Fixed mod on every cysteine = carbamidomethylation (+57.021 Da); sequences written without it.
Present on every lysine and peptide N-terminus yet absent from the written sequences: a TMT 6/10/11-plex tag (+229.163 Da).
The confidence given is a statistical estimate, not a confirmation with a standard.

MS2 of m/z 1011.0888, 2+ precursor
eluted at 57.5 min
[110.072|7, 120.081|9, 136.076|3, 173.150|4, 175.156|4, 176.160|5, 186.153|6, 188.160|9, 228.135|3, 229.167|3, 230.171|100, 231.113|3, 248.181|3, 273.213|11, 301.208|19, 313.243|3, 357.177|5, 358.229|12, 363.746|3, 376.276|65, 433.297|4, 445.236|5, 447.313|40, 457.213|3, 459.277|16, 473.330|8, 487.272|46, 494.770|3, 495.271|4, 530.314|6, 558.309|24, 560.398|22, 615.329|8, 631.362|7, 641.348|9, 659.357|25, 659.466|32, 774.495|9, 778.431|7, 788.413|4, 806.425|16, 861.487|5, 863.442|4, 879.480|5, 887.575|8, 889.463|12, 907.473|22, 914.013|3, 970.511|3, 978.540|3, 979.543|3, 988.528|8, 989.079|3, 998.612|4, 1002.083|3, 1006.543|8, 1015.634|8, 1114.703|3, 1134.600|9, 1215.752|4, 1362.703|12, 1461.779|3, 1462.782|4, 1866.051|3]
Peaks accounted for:
120.081: immonium F
228.135: VQ internal
230.171: tag ion
273.213: a1+
301.208: b1+
357.177: QLD internal
358.229: b2+
376.276: y1+
447.313: y2+
459.277: a3+
487.272: b3+
530.314: a4+
558.309: b4+
560.398: y3+
631.362: a5+
641.348: b5-H2O+
659.357: b5+
659.466: y4+
774.495: y5+
778.431: a6+
788.413: b6-H2O+
806.425: b6+
879.480: a7+
887.575: y6+
889.463: b7-H2O+
907.473: b7+
978.540: a8+
979.543: a8+ isotope
988.528: b8-H2O+
998.612: y7-NH3+
1002.083: parent-H2O++
1006.543: b8+
1015.634: y7+
1114.703: y8+
1134.600: b9+
1215.752: y9+
1362.703: b11+
1461.779: b12+
1462.782: b12+ isotope
Call: AGEATFTVQLDVLAK
Conf.: 99%
Modifications: only the fixed ones | Formula: C86[13C]8H155N19[15N]2O27 | Calculated mass: 2020.1610 Da | Precursor error: +1.0 ppm | Explained intensity: 85% | Bond coverage: 14 of 14 | Species: Mus musculus | Neutral mass: 2020.163 Da

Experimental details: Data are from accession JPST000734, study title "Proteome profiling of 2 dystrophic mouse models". Species sampled: Mus musculus. Sample details: strain: C57BL/6 background; material: tibialis anterior muscle; health: mixed: healthy and Duchenne muscular dystrophy models; multiplexed genotypes: wild type, mdx, mdx52 (3 mice each); fraction: IEF fraction 37. Proteins were subjected to digestion with trypsin. The fragmentation method was HCD, and the measurements were made on Q Exactive.